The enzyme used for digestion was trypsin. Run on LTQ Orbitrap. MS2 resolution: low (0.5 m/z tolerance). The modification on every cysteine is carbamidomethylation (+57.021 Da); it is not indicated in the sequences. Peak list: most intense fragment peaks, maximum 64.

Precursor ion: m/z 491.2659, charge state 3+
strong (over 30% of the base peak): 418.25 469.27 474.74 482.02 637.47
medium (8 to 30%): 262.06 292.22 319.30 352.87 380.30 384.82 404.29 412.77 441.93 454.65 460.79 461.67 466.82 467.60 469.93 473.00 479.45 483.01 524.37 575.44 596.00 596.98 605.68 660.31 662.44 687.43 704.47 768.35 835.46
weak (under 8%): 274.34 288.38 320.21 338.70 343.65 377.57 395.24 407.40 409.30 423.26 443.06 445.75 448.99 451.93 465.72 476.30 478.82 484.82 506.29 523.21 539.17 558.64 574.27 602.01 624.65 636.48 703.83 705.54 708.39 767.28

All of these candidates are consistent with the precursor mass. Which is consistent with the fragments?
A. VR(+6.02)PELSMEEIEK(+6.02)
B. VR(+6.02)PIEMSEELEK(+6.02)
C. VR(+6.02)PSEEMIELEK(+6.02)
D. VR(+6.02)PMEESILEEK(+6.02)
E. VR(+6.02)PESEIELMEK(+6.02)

Candidate C. Matched b and y ion counts: 8 for A, 8 for B, 19 for C, 10 for D and 13 for E.

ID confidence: confident
Peak labels: y(5)++ 319.30 | b(6)++ 352.87 | y(6)++ 384.82 | y(3)+ 395.24 | b(7)++ 418.25 | b(8)++ 474.74 | y(4)+ 524.37 | b(5)+ 575.44 | b(10)++ 596.00 | y(10)-H2O++ 596.98 | y(5)+ 637.47 | b(11)++ 660.31 | b(6)+ 704.47 | b(6)+ isotope 705.54 | y(6)+ 768.35 | b(7)+ 835.46